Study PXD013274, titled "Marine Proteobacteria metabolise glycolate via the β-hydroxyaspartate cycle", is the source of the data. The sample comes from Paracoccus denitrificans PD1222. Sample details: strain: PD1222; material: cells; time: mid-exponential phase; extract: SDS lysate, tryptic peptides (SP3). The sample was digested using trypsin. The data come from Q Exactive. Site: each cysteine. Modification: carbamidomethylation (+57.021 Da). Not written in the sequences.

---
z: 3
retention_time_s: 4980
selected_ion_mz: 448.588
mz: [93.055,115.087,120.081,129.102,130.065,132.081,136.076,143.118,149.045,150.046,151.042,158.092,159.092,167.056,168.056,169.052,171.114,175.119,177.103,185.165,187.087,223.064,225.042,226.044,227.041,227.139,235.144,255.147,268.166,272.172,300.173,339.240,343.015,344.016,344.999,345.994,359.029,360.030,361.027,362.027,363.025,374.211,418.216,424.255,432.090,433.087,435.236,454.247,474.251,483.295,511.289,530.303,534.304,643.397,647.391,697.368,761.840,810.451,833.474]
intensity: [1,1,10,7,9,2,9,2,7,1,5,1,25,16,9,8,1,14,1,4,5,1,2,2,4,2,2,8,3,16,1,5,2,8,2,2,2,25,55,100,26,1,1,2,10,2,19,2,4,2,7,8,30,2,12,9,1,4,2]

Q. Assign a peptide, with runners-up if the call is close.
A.
1. DKGPLWLVYPR (0.99)

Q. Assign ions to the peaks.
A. {"y1": 175.119, "y2": 272.172, "y3": 435.236, "y4": 534.304, "y5": 647.391, "y6": 833.474, "b5": 511.289, "b6": 697.368, "b7": 810.451, "y1-NH3": 158.092, "y2-NH3": 255.147, "a5": 483.295, "int. GPL": 268.166, "int. GPLW": 454.247, "imm. Y": 136.076, "imm. W": 159.092}

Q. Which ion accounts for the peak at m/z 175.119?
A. The ion at m/z 175.119 is y1, corresponding to the last residue (R), charge 1+.